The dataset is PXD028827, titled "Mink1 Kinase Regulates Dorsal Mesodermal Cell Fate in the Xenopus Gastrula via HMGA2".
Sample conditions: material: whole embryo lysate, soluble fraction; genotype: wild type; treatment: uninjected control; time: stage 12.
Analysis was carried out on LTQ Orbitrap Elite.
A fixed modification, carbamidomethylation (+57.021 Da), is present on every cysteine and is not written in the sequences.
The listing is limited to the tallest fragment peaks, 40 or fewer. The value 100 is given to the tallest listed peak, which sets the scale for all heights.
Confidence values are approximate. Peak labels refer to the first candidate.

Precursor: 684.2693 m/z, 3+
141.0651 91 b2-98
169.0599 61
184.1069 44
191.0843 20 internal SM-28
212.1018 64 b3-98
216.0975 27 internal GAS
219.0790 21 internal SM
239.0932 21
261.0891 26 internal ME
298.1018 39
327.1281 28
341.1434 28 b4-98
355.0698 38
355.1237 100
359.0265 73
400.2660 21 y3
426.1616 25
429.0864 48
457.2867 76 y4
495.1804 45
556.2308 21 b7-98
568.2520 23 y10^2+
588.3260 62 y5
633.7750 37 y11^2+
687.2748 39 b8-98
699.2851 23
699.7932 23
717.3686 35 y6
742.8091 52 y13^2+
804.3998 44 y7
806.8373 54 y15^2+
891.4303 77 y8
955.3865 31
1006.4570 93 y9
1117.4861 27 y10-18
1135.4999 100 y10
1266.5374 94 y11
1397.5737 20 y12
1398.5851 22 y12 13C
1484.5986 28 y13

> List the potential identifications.
AS[Phospho]AEGASMMEDSSEMGPRK (prob. 99%)

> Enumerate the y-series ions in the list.
y3, y4, y5, y6, y7, y8, y9, y10, y11, y12, y13 and y15.

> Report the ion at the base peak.
The peak at m/z 1135.4999 is assigned to y10, which represents the last 10 residues (EDSSEMGPRK), charge 1+.

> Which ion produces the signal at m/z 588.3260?
m/z 588.3260 is assigned as y5, that is, the last 5 residues (MGPRK), charge 1+.

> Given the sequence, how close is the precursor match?
Since the calculated m/z is 684.2687, the error works out to +0.9 ppm.